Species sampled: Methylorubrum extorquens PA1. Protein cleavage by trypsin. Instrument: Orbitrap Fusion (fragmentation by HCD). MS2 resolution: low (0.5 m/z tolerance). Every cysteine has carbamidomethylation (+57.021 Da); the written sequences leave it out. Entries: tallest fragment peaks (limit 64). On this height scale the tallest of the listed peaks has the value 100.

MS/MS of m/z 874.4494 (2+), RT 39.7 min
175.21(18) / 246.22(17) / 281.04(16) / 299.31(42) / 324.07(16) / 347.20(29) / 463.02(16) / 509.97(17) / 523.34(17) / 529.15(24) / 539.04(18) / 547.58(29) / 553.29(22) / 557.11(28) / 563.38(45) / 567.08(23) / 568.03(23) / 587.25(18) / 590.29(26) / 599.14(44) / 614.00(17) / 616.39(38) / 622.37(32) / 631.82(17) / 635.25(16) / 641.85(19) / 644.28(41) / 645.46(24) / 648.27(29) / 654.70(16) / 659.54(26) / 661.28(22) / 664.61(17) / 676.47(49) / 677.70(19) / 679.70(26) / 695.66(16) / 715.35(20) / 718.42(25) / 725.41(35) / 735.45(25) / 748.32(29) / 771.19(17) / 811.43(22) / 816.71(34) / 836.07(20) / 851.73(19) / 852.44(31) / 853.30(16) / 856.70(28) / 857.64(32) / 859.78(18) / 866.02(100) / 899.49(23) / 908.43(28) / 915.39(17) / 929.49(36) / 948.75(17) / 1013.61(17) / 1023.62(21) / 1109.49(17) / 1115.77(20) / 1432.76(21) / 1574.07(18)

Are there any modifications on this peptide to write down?
None.

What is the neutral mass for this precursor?
The neutral mass is 1746.884 Da, from (m/z − 1.00728) × 2.

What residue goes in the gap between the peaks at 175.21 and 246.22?
The difference is 71.01, which corresponds to alanine (A), residue mass 71.04.

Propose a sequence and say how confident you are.
LGQMGETVNVRPGYAR
Conf.: 99%

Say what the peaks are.
563.38,y(5)
299.31,b(3)
616.39,b(6)
725.41,y(13)²⁺
816.71,b(8)
567.08,y(10)²⁺
1432.76,y(13)-NH3
1115.77,y(10)-NH3
175.21,y(1)
1574.07,b(15)
246.22,y(2)

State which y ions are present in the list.
y1, y2, y5, y10 and y13.

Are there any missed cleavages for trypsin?
Missed cleavages: none.

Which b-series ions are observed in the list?
b3, b6, b8 and b15.